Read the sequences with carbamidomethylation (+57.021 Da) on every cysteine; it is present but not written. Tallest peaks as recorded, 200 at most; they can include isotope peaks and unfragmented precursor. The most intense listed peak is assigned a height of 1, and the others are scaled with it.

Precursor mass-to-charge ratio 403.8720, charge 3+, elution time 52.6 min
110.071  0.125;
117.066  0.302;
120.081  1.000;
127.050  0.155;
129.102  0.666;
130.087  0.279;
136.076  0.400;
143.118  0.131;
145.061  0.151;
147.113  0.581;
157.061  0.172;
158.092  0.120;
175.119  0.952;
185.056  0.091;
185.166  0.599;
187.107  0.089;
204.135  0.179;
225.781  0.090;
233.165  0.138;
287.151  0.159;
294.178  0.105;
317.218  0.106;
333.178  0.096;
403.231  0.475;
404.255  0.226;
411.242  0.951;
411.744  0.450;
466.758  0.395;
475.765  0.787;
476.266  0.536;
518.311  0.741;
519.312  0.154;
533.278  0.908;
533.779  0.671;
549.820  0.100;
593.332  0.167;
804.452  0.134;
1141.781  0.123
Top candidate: GSDEFRPFVR (0.99)
Mods: none; Theoretical neutral mass: 1208.5938 Da; Mass error: +0.3 ppm; Bond coverage: 5 of 9; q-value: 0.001; Observed mass: 1208.594 Da
Peak annotations: 175.119 is y1, 518.311 is y4, 411.242 is y6^2+, 475.765 is y7^2+, 533.278 is y8^2+, 145.061 is b2, 158.092 is y1-NH3, 804.452 is y6-NH3, 466.758 is y7-H2O^2+, 127.050 is b2-H2O, 117.066 is a2, 120.081 is imm(F), 411.744 is y6^2+ M+1, 476.266 is y7^2+ M+1, 519.312 is y4 M+1, 533.779 is y8^2+ M+1

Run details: In terms of species, the sample is from Solanum lycopersicum. Conditions of this sample: strain: Micro-Tom; material: stamens from 10 mm floral buds. Proteolysis: trypsin. Instrument = Q Exactive.